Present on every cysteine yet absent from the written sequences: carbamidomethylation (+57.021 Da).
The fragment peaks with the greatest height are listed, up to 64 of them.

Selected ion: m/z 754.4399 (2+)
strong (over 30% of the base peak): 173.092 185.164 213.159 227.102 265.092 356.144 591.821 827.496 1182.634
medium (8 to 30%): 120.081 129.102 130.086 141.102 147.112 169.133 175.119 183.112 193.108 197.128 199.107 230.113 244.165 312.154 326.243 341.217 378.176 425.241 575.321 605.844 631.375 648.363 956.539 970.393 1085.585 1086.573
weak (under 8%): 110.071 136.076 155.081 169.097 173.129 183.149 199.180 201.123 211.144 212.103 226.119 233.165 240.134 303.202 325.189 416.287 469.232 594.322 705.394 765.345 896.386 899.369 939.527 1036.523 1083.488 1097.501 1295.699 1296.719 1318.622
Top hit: VLLPEEPVSQLGVK, probability 99%
Modifications: none
Chemical formula: C69H118N16O21
Theoretical neutral mass: 1506.8657 Da
Precursor error: -0.3 ppm
Share of listed intensity explained: 59%
Cleavages seen: 9 of 13
Taxon: Homo sapiens
Neutral mass: 1506.865 Da
Residues the ladder does not order: V1-L2, P7-V8, S9-Q10, G12-V13
Identified fragments: 147.112 = y1, 303.202 = y3, 416.287 = y4, 631.375 = y6, 827.496 = y8, 956.539 = y9, 1085.585 = y10, 1182.634 = y11, 591.821 = y11^2, 648.363 = y12^2, 213.159 = b2, 326.243 = b3, 129.102 = y1-18, 130.086 = y1-17, 185.164 = a2, 169.133 = PV-28 internal, 183.149 = LP-28 internal, 197.128 = PV internal, 199.107 = PE-28 internal, 211.144 = LP internal, 227.102 = PE internal, 356.144 = PEE internal, 469.232 = LPEE internal

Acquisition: The sample was obtained from Homo sapiens. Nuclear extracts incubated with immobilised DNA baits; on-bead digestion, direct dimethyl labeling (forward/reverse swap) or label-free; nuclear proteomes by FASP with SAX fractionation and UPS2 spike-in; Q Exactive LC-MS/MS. Sample details: strain: K562; treatment: none (nuclear proteome); extract: nuclear extract, FASP digest; method: label-free, SAX fractionation; fraction: SAX pH 11. Fragmentation type: HCD.